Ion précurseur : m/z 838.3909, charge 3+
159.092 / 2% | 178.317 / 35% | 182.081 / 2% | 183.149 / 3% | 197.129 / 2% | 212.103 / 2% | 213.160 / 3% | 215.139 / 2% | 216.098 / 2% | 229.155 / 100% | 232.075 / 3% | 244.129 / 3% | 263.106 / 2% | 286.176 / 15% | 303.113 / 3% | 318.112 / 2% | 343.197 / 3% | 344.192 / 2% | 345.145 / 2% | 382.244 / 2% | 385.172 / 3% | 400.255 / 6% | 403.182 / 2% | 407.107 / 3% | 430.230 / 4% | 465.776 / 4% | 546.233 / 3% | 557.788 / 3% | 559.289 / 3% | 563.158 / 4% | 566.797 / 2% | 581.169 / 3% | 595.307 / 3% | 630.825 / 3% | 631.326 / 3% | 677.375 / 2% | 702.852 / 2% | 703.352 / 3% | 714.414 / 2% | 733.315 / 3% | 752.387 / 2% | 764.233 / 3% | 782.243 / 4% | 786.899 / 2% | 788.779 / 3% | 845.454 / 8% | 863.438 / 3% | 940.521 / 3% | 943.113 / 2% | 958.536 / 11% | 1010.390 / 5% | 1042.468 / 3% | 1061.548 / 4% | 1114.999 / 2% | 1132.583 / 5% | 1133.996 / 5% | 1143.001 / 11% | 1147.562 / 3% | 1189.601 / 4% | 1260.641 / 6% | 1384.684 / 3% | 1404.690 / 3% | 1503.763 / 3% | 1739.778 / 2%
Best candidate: GTKIKDAMICAGASGVSSCMGDSGGPL
How sure: 99%
PTMs: none; Chemical formula: C101H173N29O37S4; Monoisotopic mass: 2512.1430 Da; Mass error: +3.1 ppm; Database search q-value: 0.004
Fragment matches:
int. GGP: 212.10
int. GAS: 216.10
y2: 229.16
int. CAG: 232.08
int. KD: 244.13
y3: 286.18
int. CAGA: 303.11
int. DAM: 318.11
y4: 343.20
b4-H2O: 382.24
b4: 400.26
int. CMGD: 407.11
y5: 430.23
b11-H2O++: 557.79
b11++: 566.80
b12++: 595.31
b13++: 630.83
b13++ isotope: 631.33
b15++: 702.85
b15++ isotope: 703.35
b7: 714.41
y8: 733.32
b16++: 752.39
b17-H2O++: 786.90
b8: 845.45
b9-H2O: 940.52
b9: 958.54
y11: 1010.39
b22++: 1042.47
b10: 1061.55
b11: 1132.58
b25-H2O++: 1134.00
b25++: 1143.00
b12: 1189.60
b13: 1260.64
b15: 1404.69
b16: 1503.76

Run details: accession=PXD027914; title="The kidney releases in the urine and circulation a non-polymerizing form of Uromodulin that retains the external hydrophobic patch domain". Organism of origin: Homo sapiens. The digestion used chymotrypsin. Fragmented using HCD.